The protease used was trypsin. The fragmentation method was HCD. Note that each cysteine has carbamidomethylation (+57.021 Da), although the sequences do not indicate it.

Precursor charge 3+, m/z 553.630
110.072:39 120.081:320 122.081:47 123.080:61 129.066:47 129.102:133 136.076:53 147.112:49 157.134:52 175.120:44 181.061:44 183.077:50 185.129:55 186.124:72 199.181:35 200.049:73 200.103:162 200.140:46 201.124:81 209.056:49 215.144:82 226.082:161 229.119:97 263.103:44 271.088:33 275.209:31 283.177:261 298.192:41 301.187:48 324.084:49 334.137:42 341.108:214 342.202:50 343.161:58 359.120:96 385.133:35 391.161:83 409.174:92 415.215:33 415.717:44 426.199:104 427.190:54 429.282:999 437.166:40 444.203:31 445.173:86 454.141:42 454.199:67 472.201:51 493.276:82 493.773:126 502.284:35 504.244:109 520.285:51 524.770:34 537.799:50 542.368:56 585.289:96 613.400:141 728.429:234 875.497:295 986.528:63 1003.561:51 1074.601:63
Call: ENDLLAQFDAIPGKK
Confidence: very strong, 99%
Theoretical neutral mass: 1657.8675 Da
Measured neutral mass: 1657.868 Da
Residues whose order the peaks leave open: E1-D3, P12-G13
Labelled peaks:
mz,ion
120.081,imm. F
129.102,y1-H2O
147.112,y1
157.134,internal-LA-CO
185.129,internal-LA
186.124,internal-GK
200.103,internal-AQ
201.124,internal-DL-CO
215.144,y4++
226.082,b2-H2O
229.119,internal-DL
263.103,internal-FD
275.209,y2
283.177,internal-PGK
334.137,internal-FDA
341.108,b3-H2O
342.202,internal-DLL
343.161,internal-NDL
359.120,b3
391.161,internal-QFD
429.282,y4
454.199,b4-H2O
472.201,b4
493.276,y9-H2O++
493.773,y9-NH3++
502.284,y9++
537.799,y10++
542.368,y5
585.289,b5
613.400,y6
728.429,y7
875.497,y8
986.528,y9-NH3
1003.561,y9
1074.601,y10